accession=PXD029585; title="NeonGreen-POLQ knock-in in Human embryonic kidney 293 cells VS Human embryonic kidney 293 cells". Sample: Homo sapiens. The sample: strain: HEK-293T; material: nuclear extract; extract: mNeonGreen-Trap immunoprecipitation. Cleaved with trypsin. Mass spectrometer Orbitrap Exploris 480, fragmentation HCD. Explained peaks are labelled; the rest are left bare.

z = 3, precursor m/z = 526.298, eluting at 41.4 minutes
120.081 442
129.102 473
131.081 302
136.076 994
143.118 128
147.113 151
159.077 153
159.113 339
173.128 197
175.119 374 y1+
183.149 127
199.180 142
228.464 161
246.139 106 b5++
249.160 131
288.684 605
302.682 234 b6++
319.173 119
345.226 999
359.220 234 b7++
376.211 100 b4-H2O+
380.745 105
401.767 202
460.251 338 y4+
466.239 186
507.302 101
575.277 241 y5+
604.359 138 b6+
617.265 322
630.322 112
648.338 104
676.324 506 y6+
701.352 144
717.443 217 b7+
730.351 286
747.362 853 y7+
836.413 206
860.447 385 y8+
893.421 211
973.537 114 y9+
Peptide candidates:
1. HGKAPILIATDVAS[Formyl]R (85%)
Mods: formylation on S14; Monoisotopic mass: 1575.8733 Da; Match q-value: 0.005; From protein: Probable ATP-dependent RNA helicase DDX5 (DDX5, P17844); Location: 389-403; Taxon: Homo sapiens; Order not fixed by the main ion series: H1-P5, V12-S14